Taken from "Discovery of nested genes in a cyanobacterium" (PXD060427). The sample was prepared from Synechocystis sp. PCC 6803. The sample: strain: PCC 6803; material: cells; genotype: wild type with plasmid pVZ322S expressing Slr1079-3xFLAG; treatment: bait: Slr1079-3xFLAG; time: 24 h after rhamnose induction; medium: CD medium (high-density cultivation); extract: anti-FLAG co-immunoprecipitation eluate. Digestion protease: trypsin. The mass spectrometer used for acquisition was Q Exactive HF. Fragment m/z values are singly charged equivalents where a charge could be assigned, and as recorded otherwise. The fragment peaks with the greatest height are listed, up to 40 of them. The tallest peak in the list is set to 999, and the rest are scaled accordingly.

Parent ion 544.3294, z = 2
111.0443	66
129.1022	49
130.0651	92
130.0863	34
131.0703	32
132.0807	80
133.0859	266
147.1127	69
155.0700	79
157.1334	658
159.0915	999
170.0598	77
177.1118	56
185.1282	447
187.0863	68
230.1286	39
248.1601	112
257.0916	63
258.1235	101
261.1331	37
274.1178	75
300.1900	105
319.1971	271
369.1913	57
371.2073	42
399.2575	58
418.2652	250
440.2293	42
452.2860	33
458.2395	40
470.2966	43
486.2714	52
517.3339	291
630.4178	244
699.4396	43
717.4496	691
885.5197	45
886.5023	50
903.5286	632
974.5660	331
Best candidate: IAWSIVVATK (firm)
Modifications: none
Formula: C52H86N12O13
Peak labels: y1-H2O at 129.1022, y1-NH3 at 130.0863, y1 at 147.1127, a2 at 157.1334, imm. W at 159.0915, b2 at 185.1282, int AW-CO at 230.1286, y2 at 248.1601, int AW at 258.1235, int WS at 274.1178, int SIV at 300.1900, y3 at 319.1971, b3 at 371.2073, int SIVV at 399.2575, y4 at 418.2652, b4-H2O at 440.2293, b4 at 458.2395, int WSIV at 486.2714, y5 at 517.3339, y6 at 630.4178, y7-H2O at 699.4396, y7 at 717.4496, y8-H2O at 885.5197, y8-NH3 at 886.5023, y8 at 903.5286, y9 at 974.5660